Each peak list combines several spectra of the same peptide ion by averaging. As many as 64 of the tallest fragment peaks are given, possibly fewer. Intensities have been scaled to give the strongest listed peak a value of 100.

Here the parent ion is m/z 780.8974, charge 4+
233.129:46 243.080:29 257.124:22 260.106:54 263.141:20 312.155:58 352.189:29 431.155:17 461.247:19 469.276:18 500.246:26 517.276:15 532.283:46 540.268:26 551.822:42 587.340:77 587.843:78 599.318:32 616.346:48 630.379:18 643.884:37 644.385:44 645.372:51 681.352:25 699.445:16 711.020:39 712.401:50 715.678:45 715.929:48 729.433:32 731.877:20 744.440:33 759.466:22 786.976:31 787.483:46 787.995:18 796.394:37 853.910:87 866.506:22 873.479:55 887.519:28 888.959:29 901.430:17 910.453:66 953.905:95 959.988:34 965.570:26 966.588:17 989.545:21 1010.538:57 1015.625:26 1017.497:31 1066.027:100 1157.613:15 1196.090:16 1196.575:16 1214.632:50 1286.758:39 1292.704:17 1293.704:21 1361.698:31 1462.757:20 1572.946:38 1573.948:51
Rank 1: IVAN[+0.9840]AFLPYPDVLDETFGFHEVIAQTGR (almost certain)
Mods: deamidation on N4
Calculated monoisotopic mass: 3119.5604 Da
Intensity explained: 43%
Backbone bonds with an ion: 17 of 27
Protein match: Ribosomal RNA small subunit methyltransferase C (rsmC, P39406)
Position in protein: 301-328
Taxon: Escherichia coli
Residues the ladder does not order: I1-L7, P8-Y9, Q25-R28
Matched peaks: 461.247 (y4), 532.283 (y5), 645.372 (y6), 744.440 (y7), 873.479 (y8), 1010.538 (y9), 1157.613 (y10), 1214.632 (y11), 1361.698 (y12), 681.352 (y12++), 1462.757 (y13), 731.877 (y13++), 796.394 (y14++), 853.910 (y15++), 910.453 (y16++), 959.988 (y17++), 1017.497 (y18++), 1066.027 (y19++), 711.020 (y19+++), 1196.090 (y21++), 599.318 (b6-H2O), 712.401 (b7-H2O), 312.155 (int PDV), 540.268 (int PDVLD), 1196.575 (y21++ isotope)

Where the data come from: Taxonomy: Escherichia coli. MS/MS fragmentation: HCD.